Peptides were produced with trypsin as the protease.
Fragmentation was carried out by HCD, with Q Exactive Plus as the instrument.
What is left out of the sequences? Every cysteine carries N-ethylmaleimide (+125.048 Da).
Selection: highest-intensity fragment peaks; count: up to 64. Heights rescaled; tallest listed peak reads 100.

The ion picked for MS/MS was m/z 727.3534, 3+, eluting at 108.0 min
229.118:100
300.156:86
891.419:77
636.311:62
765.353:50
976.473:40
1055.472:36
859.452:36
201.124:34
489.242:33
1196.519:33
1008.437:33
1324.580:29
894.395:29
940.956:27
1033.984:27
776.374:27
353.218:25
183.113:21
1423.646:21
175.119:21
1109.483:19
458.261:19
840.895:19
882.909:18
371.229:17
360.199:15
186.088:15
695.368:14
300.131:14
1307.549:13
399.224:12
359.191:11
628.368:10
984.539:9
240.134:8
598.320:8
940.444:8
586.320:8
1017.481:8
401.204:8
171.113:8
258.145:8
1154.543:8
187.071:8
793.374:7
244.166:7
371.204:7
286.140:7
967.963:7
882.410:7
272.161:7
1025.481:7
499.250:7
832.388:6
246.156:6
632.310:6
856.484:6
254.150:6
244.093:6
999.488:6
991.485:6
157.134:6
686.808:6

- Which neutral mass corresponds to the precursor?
  Mass (neutral) 2179.038 Da, computed as (m/z − 1.00728) × 3.

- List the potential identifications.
  LDAVTEKVQSTNEEFENAR
Confidence: 99%

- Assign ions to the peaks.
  {"int. AV": 171.113, "y1": 175.119, "int. NA": 186.088, "int. DA": 187.071, "a2": 201.124, "b2": 229.118, "int. EK-H2O": 240.134, "int. NE": 244.093, "y2": 246.156, "int. EK": 258.145, "a3": 272.161, "int. DAV": 286.140, "b3": 300.156, "int. TEK": 359.191, "y3": 360.199, "a4": 371.229, "b4": 399.224, "int. AVTE": 401.204, "int. VTEK": 458.261, "y4": 489.242, "y5": 636.311, "y6": 765.353, "y13²⁺": 776.374, "y14-NH3²⁺": 832.388, "y14²⁺": 840.895, "b8": 856.484, "y15-H2O²⁺": 882.410, "y15-NH3²⁺": 882.909, "y15²⁺": 891.419, "y7": 894.395, "y16²⁺": 940.956, "y17²⁺": 976.473, "b9": 984.539, "y8": 1008.437, "y18-NH3²⁺": 1025.481, "y18²⁺": 1033.984, "y9": 1109.483, "y10": 1196.519, "y11-NH3": 1307.549, "y11": 1324.580, "y12": 1423.646}

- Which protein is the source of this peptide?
  Structural maintenance of chromosomes protein (SMC1, Q9VCD8), residues 1044 to 1062.

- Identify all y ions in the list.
  y1, y2, y3, y4, y5, y6, y7, y8, y9, y10, y11, y12, y13, y14, y15, y16, y17 and y18.

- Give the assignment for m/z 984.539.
  Ion: b9. m/z: 984.539. Corresponds to the first 9 residues (LDAVTEKVQ), charge 1+.